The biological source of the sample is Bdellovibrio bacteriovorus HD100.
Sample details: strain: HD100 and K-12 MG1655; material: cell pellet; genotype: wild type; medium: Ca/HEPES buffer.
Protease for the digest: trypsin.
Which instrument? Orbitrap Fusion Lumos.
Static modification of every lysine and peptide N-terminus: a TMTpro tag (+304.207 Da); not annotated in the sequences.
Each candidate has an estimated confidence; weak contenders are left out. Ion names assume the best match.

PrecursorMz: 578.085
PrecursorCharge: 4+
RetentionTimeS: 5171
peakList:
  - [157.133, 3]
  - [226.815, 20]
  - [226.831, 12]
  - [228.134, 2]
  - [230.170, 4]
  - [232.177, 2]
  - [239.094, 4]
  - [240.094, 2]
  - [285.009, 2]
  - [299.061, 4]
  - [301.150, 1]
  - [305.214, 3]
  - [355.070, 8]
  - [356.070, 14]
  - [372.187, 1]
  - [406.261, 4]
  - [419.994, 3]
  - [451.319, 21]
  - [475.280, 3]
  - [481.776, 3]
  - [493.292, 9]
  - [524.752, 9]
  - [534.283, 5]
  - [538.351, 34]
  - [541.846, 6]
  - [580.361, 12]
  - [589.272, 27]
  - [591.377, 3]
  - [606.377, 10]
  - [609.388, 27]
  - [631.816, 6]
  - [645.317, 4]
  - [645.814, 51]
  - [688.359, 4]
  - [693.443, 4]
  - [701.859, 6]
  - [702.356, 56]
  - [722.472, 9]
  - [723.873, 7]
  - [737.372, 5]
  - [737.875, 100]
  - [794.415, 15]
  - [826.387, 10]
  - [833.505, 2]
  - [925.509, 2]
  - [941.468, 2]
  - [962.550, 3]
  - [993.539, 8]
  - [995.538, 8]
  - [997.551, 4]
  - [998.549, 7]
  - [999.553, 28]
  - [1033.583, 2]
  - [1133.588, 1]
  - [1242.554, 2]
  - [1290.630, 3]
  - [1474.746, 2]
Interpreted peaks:
305.214: tag ion
406.261: b1
451.319: y1
475.280: b2-H2O
493.292: b2
580.361: y2
606.377: b3
693.443: y3
833.505: b5
962.550: b6
1033.583: b7
Peptide call: TSILNEAQLDNLLEK, probability 90%
Modifications: only the fixed ones
Intensity explained: 12%
Cleavages seen: 9 of 14
From protein: KAP NTPase domain-containing protein (Bd0194, Q6MR98)
Measured neutral mass: 2308.311 Da
Probable co-eluting peptide: NDGRDADELLAILASK (4+), giving b2 534.283, y2 538.351, y3 609.388, y4 722.472, b9 1290.630, b11 1474.746